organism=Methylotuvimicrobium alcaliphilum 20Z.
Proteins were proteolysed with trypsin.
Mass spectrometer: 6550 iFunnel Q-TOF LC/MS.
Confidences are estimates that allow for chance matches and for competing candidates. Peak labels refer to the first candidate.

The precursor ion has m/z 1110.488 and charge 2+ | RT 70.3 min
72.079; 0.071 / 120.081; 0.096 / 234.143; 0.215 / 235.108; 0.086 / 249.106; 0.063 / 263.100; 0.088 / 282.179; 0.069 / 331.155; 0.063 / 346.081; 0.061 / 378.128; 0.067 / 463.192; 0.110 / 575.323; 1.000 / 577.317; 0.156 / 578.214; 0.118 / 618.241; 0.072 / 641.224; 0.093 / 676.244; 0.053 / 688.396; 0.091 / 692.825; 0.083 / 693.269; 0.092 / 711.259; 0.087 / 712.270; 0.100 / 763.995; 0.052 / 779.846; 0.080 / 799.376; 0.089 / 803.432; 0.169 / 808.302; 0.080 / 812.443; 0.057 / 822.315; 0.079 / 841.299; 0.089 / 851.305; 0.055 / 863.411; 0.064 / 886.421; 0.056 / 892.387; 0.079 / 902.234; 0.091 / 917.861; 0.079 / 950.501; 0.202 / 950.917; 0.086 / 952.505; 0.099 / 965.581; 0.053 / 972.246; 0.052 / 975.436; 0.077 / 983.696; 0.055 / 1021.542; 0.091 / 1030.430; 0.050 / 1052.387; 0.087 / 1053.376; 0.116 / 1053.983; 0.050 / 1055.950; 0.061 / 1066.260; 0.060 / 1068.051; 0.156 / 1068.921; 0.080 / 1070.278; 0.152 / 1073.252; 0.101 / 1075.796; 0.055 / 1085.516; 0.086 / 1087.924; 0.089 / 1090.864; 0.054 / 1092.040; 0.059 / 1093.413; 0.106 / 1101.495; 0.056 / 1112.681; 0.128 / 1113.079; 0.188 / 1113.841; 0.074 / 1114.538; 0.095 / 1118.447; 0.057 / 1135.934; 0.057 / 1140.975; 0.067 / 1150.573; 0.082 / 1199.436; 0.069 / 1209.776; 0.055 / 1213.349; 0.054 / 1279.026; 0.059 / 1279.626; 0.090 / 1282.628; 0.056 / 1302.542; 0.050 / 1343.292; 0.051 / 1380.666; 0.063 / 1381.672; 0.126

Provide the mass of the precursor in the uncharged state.
It comes to 2218.961 Da, via (m/z − 1.00728) × 2.

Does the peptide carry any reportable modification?
The answer is no.

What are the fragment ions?
y2 +SK = 234.143; y5 +PLM = 575.323; y6 +I = 688.396; y7 +D = 803.432; y8 +F = 950.501; y9 +A = 1021.542; y10 +E = 1150.573; y11 +E = 1279.626; y12 +T = 1380.666; b2 +DF = 263.100; b6 = 711.259; b10 = 1199.436; b9-18 = 1052.387; a2 = 235.108; prec-18^2 = 1101.495; internal-FDD = 378.128; imm. F = 120.081

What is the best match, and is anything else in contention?
1. DFFDDAETEEAFDIPLMSK: almost certain, 99%